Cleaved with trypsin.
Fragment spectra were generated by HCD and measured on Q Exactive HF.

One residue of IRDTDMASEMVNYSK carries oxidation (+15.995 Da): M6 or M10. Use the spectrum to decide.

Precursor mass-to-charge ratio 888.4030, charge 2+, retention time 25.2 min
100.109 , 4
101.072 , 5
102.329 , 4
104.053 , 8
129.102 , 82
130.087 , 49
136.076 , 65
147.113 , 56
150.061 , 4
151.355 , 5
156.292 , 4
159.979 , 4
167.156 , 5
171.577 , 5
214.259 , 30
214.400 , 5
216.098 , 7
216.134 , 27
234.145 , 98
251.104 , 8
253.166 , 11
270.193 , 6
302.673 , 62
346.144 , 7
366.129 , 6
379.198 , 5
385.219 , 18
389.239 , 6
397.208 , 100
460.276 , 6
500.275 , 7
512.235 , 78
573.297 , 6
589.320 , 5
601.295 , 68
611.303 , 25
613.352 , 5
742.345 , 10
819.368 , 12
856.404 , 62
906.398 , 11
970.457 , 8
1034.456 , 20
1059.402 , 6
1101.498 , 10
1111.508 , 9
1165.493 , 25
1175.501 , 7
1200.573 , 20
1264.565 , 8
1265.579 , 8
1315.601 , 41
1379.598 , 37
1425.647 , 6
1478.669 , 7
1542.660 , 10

The signal assigned to b7 at 819.368 and b8 at 906.398 is compatible with M6 and not with M10. The site is M6, and the peptide is written IRDTDM[Oxidation]ASEMVNYSK.

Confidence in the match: 98%
Peak assignments:
* 397.208 = y3
* 234.145 = y2
* 129.102 = y1-H2O
* 601.295 = b5
* 136.076 = Imm-Y
* 856.404 = precursor-CH4SO^2
* 147.113 = y1
* 130.087 = y1-NH3
* 1315.601 = b12-CH4SO
* 1379.598 = b12
* 216.134 = y2-H2O
* 385.219 = b3
* 819.368 = b7
* 906.398 = b8
* 253.166 = b2-NH3
* 1542.660 = b13
* 1111.508 = y10-CH4SO
* 104.053 = Imm-M
* 251.104 = internal-YS
* 1175.501 = y10
* 270.193 = b2
* 573.297 = a5
* 379.198 = y3-H2O